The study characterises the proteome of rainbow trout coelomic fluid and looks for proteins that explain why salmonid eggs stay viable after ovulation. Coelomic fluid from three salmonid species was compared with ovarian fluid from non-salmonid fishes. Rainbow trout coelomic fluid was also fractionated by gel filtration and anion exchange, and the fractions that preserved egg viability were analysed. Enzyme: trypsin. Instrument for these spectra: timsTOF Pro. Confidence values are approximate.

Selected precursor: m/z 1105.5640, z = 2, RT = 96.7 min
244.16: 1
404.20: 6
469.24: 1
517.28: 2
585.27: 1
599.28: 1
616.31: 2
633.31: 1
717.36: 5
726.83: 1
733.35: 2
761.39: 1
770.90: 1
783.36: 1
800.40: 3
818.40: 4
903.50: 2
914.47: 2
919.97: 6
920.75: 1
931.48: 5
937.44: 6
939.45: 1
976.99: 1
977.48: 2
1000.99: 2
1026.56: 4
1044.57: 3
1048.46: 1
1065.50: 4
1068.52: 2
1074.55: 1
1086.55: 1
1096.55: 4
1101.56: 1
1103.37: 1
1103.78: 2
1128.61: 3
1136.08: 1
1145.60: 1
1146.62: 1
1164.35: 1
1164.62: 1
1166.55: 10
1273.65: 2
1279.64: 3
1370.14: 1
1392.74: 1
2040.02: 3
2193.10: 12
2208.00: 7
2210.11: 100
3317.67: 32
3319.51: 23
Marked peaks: 244.16 [y2+ +PK], 404.20 [y3+ +C(cam)], 517.28 [y4+ +I], 733.35 [y6+ +TD], 937.44 [y8+ +GF], 1065.50 [y9+ +Q], 1166.55 [y10+ +T], 1279.64 [y11+ +I], 1392.74 [y12+ +L], 919.97 [y16++], 976.99 [y17++ +N], 2040.02 [y18+ +S], 469.24 [b5+], 616.31 [b6+ +F], 717.36 [b7+ +T], 818.40 [b8+ +T], 931.48 [b9+ +L], 1044.57 [b10+ +I], 1145.60 [b11+ +T], 1048.46 [y9-NH3+], 1068.52 [y19-NH3++], 599.28 [b6-NH3+], 800.40 [b8-H2O+], 914.47 [b9-NH3+], 1026.56 [b10-H2O+], 1096.55 [p-H2O++], 2210.11 [p+]
Match: GISNPFTTLITQGFTDIC(cam)PK
Match confidence: firm, 99%
Modifications: carbamidomethylation on C18
Precursor mass error: +2.1 ppm
Matched intensity: 64%
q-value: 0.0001